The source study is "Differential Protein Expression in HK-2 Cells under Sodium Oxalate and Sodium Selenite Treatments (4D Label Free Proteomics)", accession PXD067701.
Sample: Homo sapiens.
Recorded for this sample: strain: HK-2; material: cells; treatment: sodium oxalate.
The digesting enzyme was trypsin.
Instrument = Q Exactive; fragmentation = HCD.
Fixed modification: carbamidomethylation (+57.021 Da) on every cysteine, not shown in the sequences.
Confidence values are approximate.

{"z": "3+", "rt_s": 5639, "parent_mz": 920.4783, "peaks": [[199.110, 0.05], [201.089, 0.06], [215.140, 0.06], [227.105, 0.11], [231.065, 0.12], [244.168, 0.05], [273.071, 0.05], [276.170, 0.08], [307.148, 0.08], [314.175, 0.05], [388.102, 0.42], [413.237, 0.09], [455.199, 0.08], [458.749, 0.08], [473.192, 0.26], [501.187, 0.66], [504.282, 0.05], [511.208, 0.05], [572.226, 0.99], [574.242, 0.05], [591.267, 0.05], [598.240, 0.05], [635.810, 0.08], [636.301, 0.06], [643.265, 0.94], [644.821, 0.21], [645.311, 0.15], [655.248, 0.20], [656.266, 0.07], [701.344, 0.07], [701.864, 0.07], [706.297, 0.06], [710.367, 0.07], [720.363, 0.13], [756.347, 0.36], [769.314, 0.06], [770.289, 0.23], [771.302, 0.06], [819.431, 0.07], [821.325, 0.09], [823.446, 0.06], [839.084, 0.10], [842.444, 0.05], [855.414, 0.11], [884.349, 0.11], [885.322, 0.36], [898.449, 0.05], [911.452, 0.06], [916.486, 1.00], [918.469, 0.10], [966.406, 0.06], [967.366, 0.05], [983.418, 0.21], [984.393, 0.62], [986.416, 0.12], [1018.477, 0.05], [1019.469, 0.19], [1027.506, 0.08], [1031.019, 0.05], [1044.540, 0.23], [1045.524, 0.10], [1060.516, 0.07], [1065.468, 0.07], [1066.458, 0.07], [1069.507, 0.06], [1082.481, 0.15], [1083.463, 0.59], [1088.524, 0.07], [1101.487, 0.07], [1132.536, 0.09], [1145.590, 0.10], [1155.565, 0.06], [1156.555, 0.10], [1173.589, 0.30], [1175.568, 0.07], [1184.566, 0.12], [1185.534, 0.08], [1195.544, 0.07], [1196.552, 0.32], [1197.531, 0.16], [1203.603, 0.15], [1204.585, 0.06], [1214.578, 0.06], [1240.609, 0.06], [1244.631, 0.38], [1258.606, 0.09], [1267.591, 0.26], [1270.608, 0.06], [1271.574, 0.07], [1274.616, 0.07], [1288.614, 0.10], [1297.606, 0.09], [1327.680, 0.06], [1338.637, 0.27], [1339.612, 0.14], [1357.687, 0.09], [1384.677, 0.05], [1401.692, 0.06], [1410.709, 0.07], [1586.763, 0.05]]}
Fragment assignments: 276.170 = y2 +TR, 504.282 = y4 +VE, 720.363 = y6 +SE, 819.431 = y7 +V, 916.486 = y8 +P, 458.749 = y8^2, 1044.540 = y9 +Q, 1244.631 = y11 +AE, 1357.687 = y12 +I, 1060.516 = b9, 1173.589 = b10 +I, 1288.614 = b11 +D, 644.821 = b11^2, 1401.692 = b12 +L, 701.344 = b12^2, 898.449 = y8-H2O, 1027.506 = y9-NH3, 710.367 = b6-H2O, 1155.565 = b10-H2O, 1156.555 = b10-NH3, 1270.608 = b11-H2O, 1271.574 = b11-NH3, 635.810 = b11-H2O^2, 636.301 = b11-NH3^2, 1384.677 = b12-NH3, 314.175 = internal-IAE
Proposed peptide: QKEVNENFAIDLIAEQPVSEVETR via the M+1 peak - high
Mods: none | Elemental formula: C119H192N32O43 | Calculated mass: 2757.3821 Da | Cleavages seen: 11 of 23 | Protein: NADH dehydrogenase [ubiquinone] iron-sulfur protein 6, mitochondrial (NDUFS6, O75380) | Taxon: Homo sapiens | Neutral mass: 2758.413 Da (M+1 peak) | Order not shown by the fragments: Q1-A9, A14-E15, S19-E20, V21-E22, T23-R24